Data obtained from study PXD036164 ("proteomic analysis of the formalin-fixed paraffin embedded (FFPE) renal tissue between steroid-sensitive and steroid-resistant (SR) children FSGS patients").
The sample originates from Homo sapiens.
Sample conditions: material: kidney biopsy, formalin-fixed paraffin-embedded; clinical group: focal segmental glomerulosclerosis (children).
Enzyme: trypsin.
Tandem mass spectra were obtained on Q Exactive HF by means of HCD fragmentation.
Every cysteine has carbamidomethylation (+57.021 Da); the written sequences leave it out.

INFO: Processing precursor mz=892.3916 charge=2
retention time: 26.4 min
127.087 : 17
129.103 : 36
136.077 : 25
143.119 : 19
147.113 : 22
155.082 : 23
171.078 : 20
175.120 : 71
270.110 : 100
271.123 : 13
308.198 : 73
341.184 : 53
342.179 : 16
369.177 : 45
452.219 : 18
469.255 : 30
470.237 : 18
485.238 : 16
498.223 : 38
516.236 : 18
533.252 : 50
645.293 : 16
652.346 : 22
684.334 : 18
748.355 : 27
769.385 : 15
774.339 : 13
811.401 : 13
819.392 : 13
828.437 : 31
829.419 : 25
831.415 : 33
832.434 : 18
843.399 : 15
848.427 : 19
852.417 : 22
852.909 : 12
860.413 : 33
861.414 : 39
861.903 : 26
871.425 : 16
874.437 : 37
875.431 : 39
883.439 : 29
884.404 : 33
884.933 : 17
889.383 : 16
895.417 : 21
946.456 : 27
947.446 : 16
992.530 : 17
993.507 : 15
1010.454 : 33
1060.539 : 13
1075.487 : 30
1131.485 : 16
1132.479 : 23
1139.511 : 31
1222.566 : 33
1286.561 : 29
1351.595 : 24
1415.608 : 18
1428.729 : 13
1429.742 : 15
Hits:
1. PGDVEFEDFSQPM(ox)NR, probability 65%
2. PGDVEFEDFSQP(ox)MNR, probability 35%
Taxon: Homo sapiens
Labelled peaks (top candidate):
127.087: a2
155.082: b2
175.120: y1
270.110: b3
341.184: a4
369.177: b4
469.255: y4-CH4SO
498.223: b5
516.236: y4-NH3
533.252: y4
645.293: b6
748.355: y6
774.339: b7
831.415: y7-CH4SO
889.383: b8
895.417: y7
1010.454: y8
1075.487: y9-CH4SO
1139.511: y9
1222.566: y10-CH4SO
1286.561: y10
1351.595: y11-CH4SO
1415.608: y11